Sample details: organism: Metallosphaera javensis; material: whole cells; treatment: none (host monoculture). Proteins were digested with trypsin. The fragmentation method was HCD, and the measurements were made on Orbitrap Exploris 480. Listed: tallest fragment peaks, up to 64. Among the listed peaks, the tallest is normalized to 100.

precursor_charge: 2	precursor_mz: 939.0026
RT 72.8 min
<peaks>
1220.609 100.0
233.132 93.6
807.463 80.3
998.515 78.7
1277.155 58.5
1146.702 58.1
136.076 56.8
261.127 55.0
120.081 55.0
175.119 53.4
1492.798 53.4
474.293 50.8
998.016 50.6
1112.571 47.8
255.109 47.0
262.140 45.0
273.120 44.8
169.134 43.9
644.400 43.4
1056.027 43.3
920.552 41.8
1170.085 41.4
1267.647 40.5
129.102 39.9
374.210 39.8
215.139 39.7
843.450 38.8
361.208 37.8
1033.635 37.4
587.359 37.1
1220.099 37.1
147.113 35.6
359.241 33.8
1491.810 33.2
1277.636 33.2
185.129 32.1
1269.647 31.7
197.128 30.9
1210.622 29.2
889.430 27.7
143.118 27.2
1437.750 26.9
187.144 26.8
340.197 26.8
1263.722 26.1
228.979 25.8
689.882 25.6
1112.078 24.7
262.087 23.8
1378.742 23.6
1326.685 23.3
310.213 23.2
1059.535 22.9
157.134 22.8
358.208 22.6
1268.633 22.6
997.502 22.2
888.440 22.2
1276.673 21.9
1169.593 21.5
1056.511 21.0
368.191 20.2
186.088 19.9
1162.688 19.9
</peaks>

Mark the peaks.
* 147.113 = y1
* 262.140 = y2
* 361.208 = y3
* 474.293 = y4
* 644.400 = y6
* 807.463 = y7
* 920.552 = y8
* 1033.635 = y9
* 1491.810 = y13
* 186.088 = b3
* 273.120 = b4
* 129.102 = y1-H2O
* 255.109 = b4-H2O
* 368.191 = b5-H2O
* 136.076 = imm Y

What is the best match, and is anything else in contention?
{"AGGSINDTQLIYGIIVDK": "firm, 99%"}